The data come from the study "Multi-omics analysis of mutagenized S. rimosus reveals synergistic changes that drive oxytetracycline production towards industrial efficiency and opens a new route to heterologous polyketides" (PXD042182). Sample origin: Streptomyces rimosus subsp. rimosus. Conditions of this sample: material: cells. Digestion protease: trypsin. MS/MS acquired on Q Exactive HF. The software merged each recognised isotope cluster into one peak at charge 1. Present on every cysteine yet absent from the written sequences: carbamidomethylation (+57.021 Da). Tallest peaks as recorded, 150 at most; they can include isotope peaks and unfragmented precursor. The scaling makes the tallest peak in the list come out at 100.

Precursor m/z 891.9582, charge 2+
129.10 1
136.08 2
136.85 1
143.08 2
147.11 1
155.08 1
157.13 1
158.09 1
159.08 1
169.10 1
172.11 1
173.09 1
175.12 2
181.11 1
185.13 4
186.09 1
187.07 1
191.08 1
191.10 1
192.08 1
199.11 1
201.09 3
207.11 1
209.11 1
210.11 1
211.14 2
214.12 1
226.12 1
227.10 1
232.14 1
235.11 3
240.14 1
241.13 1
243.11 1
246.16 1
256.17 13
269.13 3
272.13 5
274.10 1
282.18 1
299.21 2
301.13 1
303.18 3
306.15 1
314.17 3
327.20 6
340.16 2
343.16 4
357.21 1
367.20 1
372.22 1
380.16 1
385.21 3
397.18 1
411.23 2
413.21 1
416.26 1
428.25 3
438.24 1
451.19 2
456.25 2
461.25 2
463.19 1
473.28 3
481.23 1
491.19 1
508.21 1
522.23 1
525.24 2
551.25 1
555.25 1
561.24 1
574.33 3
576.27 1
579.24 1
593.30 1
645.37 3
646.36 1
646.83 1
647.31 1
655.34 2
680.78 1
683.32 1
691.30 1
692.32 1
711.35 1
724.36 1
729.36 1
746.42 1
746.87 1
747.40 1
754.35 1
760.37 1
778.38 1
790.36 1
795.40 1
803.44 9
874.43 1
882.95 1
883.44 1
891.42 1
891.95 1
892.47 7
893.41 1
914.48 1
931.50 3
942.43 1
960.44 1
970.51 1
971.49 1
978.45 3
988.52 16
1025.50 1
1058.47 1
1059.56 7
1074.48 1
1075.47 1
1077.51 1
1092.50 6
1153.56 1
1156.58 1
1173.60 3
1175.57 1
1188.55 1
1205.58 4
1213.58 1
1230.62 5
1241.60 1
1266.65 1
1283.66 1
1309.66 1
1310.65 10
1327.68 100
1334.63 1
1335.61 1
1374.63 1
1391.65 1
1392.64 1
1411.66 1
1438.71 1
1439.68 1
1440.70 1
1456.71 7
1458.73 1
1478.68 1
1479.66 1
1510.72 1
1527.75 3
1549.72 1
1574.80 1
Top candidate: AALAEPGNAGQGTATGLGAR
Conf.: 99%
Other possibilities: -
PTMs: none | Molecular formula: C73H123N25O27 | Calculated mass: 1781.9020 Da | Matched intensity: 71% | Source protein: Erythronolide synthase, modules 1 and 2 (eryA4, A0ABY3YT70) | Protein positions: 7755-7774 | Neutral mass: 1781.902 Da | Order not fixed by the main ion series: none
Interpreted peaks:
m/z 143.08: b2
m/z 155.08: int. PG
m/z 157.13: int. AL-CO
m/z 158.09: y1-NH3
m/z 159.08: int. GT
m/z 173.09: int. TA
m/z 175.12: y1
m/z 185.13: int. AL
m/z 186.09: int. NA
m/z 199.11: int. EP-CO
m/z 201.09: int. AE
m/z 227.10: int. EP
m/z 243.11: int. GNA
m/z 246.16: y2
m/z 256.17: b3
m/z 269.13: int. PGN
m/z 299.21: a4
m/z 303.18: y3
m/z 314.17: int. LAE
m/z 327.20: b4
m/z 385.21: int. ALAE
m/z 397.18: int. PGNAG
m/z 411.23: int. LAEP
m/z 416.26: y4
m/z 428.25: a5
m/z 438.24: b5-H2O
m/z 456.25: b5
m/z 473.28: y5
m/z 525.24: int. PGNAGQ
m/z 574.33: y6
m/z 645.37: y7
m/z 655.34: y15-H2O 2+
m/z 724.36: b8
m/z 746.42: y8
m/z 778.38: b9-NH3
m/z 795.40: b9
m/z 803.44: y9
m/z 882.95: p-H2O 2+
m/z 914.48: y10-NH3
m/z 931.50: y10
m/z 970.51: y11-H2O
m/z 971.49: y11-NH3
m/z 988.52: y11
m/z 1059.56: y12
m/z 1156.58: y13-NH3
m/z 1173.60: y13
m/z 1230.62: y14
m/z 1309.66: y15-H2O
m/z 1327.68: y15
m/z 1438.71: y16-H2O
m/z 1439.68: y16-NH3
m/z 1456.71: y16
m/z 1510.72: y17-NH3
m/z 1527.75: y17